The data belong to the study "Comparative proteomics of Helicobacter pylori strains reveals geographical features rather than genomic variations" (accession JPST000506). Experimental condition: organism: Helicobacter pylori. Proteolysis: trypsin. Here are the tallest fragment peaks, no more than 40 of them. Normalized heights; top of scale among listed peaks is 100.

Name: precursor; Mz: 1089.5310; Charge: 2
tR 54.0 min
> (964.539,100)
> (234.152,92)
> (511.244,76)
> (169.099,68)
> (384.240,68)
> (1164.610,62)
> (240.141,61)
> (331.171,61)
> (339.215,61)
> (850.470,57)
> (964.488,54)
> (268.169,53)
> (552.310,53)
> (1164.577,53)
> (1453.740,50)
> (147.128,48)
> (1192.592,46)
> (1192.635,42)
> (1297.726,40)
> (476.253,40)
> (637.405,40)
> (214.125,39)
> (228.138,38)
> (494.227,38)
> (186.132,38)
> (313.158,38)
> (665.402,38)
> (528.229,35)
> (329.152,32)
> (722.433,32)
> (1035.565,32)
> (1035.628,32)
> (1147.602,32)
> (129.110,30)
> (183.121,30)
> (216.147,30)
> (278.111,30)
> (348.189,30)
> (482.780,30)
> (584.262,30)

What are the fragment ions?
234.15 [y2], 348.19 [y3], 511.24 [y4], 228.14 [b2], 384.24 [b3], 552.31 [b5], 665.40 [b6], 722.43 [b7], 850.47 [b8], 964.54 [b9], 482.78 [b9++], 1192.64 [b11], 1453.74 [b13], 331.17 [y3-NH3], 494.23 [y4-NH3], 964.49 [b17-NH3++], 169.10 [int PA], 278.11 [int YN], 329.15 [int NVD]

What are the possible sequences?
NLRPAIGQNVEFNVDYNSK
ID confidence: very high, 99%

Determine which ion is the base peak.
The annotation at m/z 964.539 is b9, which stands for the first 9 residues (NLRPAIGQN), charge 1+.

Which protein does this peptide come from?
TonB-dependent receptor (BB406_00365, A0AAE5P1Q0, Helicobacter pylori), residues 646 to 664 (shared; other genes: 21).

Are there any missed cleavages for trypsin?
Zero missed sites.

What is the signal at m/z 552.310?
Peak m/z 552.310 -> b5: the first 5 residues (NLRPA), charge 1+.